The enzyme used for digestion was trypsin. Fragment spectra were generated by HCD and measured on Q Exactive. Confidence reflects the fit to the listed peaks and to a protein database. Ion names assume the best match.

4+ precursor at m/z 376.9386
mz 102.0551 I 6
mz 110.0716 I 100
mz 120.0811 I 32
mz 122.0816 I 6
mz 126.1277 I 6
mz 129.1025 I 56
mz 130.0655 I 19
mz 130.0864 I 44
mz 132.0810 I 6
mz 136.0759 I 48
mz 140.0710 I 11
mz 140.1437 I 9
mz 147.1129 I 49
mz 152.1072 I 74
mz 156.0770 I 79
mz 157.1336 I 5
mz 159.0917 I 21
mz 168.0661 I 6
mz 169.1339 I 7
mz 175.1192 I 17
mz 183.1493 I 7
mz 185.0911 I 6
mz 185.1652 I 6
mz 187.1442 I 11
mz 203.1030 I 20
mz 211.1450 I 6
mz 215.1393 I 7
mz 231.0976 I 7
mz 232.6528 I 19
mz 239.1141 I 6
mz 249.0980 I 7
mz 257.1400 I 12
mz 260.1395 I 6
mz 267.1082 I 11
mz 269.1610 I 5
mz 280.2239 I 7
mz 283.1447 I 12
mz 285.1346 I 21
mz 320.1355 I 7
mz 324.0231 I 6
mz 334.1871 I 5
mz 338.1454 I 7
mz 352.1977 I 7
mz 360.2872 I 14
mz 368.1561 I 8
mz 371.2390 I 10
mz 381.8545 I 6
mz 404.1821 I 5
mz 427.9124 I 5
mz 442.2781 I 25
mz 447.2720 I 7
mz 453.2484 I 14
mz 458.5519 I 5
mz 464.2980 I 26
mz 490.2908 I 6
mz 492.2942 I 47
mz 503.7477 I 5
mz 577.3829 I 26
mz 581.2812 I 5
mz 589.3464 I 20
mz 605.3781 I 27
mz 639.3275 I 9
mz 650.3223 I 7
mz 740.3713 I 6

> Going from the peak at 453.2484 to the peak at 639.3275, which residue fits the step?
The gap is 186.0791, which matches tryptophan (W), residue mass 186.0793.

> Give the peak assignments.
110.07: imm(H)
156.08: y1
120.08: imm(F)
159.09: imm(W)
453.25: y3
187.14: a2
639.33: y4
368.16: int TEH
215.14: b2
352.20: y2
740.37: y5
102.06: imm(E)
581.28: y8^2
503.75: y7-H2O^2
334.19: y2-H2O

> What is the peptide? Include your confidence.
#1 LTEHFHTWTK[+68.0262]H - 90%

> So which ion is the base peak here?
m/z 110.0716 is identified as imm(H), representing the immonium ion of histidine.